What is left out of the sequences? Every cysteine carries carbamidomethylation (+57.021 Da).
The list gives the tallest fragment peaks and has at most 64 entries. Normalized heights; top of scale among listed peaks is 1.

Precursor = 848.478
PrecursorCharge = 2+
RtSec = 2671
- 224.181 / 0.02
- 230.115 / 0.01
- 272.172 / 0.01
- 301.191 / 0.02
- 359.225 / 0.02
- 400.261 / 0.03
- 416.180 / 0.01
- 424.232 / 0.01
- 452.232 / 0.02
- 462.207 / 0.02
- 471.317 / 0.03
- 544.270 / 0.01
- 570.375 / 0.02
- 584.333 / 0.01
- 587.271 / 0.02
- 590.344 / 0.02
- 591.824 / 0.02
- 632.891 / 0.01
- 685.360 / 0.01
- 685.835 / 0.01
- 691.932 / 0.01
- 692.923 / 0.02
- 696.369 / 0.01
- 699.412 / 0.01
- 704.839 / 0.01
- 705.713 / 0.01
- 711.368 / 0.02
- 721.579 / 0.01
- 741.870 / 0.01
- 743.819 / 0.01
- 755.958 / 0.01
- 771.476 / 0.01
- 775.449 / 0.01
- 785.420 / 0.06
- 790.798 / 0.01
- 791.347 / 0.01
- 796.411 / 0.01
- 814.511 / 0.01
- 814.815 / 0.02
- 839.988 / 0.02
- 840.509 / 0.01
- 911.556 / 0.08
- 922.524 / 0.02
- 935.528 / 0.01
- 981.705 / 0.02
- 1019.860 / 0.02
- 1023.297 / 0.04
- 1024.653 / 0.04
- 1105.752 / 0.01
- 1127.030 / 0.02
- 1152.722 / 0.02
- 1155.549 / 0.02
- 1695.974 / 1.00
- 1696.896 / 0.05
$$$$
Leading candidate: NAETQKIPLMAVVGPK
Conf.: highly likely, 90%
Theoretical neutral mass: 1694.9389 Da; Intensity explained: 65%; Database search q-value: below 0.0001; Precursor neutral mass: 1694.941 Da; Residues whose order the peaks leave open: N1-A2, E3-T4, P8-M10, A11-V12, G14-K16
Annotated peaks: 1695.974 = p+ | 911.556 = y9+ | 785.420 = b7+ | 1024.653 = y10+ | 400.261 = y4+ | 301.191 = y3+ | 1152.722 = y11+ | 570.375 = y6+ | 839.988 = p-NH3++ | 416.180 = b4+ | 755.958 = y14++

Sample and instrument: This one is from Arabidopsis thaliana. Recorded for this sample: material: seedlings; time: 10 days; extract: anti-GFP immunoprecipitation. The peptides result from digestion with trypsin. Instrument and fragmentation method: timsTOF Pro, CID.